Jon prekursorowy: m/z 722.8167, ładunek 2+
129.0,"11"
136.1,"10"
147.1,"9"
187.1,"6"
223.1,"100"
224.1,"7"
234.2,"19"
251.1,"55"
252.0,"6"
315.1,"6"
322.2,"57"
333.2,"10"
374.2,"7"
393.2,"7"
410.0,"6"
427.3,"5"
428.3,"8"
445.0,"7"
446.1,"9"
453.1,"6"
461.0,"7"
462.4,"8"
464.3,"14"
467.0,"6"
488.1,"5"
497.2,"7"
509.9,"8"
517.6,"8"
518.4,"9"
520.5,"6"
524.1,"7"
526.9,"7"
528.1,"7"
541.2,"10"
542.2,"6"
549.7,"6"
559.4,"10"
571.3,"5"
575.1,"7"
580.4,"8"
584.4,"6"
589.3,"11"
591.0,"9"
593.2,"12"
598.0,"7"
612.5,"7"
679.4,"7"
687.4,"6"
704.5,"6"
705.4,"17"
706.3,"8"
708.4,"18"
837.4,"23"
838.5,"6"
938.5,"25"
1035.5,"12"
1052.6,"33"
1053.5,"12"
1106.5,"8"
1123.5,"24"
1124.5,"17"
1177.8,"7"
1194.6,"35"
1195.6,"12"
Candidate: SYAANTEDEMVSK (confidence 99%)
Mods: none
Formula: C59H93N15O25S
Error: +0.1 ppm
Matched intensity: 65%
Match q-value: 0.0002
From protein: A-type ATP synthase subunit F (atpF, F4BZ03)
Taxon: Methanothrix soehngenii
Stretches of unproven order: none
Annotated peaks:
- y1, 147.1
- y2, 234.2
- y3, 333.2
- y4, 464.3
- y5, 593.2
- y6, 708.4
- y7, 837.4
- y8, 938.5
- y9, 1052.6
- y9^2, 526.9
- y10, 1123.5
- y11, 1194.6
- y11^2, 598.0
- y12^2, 679.4
- b2, 251.1
- b3, 322.2
- b4, 393.2
- y9-NH3, 1035.5
- y10-NH3, 1106.5
- a2, 223.1
- immonium Y, 136.1
- y7 M+1, 838.5
- y9 M+1, 1053.5
- y10 M+1, 1124.5
- y11 M+1, 1195.6

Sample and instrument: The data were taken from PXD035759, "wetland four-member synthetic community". Sample details: organism: Ruminiclostridium cellulolyticum + Desulfovibrio vulgaris + Methanospirillum hungatei + Methanosaeta concilii; strain: H10 + Hildenborough + JF-1 + GP6; material: cells (quad-culture cell pellet); medium: modified VM medium with 10 g/L cellulose. For digestion, trypsin was used. Mass spectrometer: LTQ Orbitrap Elite. Fragmentation method: HCD. Low-resolution MS/MS; allow 0.5 m/z on fragment masses.